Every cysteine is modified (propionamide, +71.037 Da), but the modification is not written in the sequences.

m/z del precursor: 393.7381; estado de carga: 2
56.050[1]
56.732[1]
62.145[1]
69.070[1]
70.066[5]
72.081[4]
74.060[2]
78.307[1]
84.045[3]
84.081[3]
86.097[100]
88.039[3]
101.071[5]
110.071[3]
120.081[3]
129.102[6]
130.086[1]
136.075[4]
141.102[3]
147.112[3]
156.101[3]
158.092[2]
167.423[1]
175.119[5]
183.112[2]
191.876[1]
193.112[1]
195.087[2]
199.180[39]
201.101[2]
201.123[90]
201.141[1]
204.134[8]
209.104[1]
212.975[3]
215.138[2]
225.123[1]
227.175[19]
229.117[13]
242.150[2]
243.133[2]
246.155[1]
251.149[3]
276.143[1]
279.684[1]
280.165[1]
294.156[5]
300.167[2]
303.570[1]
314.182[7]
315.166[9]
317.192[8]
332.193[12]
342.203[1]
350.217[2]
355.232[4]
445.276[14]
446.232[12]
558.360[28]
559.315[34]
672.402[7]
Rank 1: DILIQGK [strong]
Molecular formula: C35H63N9O11
Precursor error: -3.9 ppm
Matched intensity: 73%
Bonds covered: 5 of 6
Source protein: Gluconokinase (IDNK, A0A3Q1M873)
Protein positions: 140-146
Organism: Bos taurus
Measured neutral mass: 785.462 Da
Residues the ladder does not order: D1-I2
Assignments:
ion	m/z
imm L/I	86.097
a_2	201.123
internal IL-CO	199.180
y_5	558.360
internal IL	227.175
y_4	445.276
b_2	229.117
y_3	332.193
y_3-NH3	315.166
y_2	204.134
y_3-H2O	314.182
y_1-H2O	129.102
imm Q	101.071
internal LIQ	355.232
imm Q-NH3	84.045
y_1	147.112
imm K-NH3	84.081
a_1	88.039
internal IQ	242.150
b_3	342.203
y_1-NH3	130.086
y_5 2+	279.684

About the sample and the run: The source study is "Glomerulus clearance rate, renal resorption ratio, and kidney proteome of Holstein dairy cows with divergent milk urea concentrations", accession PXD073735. The biological source of the sample is Bos taurus. Conditions of this sample: strain: German Holstein; material: kidney cortex and medulla; medium: total mixed ration, 15% crude protein. The enzyme used for digestion was trypsin. Acquisition instrument: Q Exactive HF.